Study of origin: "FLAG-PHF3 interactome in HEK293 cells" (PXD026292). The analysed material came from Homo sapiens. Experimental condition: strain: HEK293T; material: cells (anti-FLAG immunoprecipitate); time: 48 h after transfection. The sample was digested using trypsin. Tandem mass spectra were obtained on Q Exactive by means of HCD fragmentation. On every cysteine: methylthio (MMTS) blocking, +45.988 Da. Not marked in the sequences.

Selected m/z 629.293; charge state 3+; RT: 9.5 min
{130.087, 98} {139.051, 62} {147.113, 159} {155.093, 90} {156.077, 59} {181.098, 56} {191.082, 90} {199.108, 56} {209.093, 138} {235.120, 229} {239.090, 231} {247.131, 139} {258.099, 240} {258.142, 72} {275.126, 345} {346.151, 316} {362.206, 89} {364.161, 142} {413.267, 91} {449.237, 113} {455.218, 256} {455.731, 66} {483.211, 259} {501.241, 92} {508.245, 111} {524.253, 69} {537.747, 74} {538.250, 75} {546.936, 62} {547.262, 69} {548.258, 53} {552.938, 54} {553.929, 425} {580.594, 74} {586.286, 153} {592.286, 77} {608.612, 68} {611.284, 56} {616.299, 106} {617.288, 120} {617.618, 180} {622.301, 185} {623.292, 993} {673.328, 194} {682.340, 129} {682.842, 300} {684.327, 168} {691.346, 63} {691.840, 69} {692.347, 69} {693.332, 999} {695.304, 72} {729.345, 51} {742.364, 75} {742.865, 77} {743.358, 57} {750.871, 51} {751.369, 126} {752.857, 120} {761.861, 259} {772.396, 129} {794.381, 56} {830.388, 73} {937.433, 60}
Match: unassigned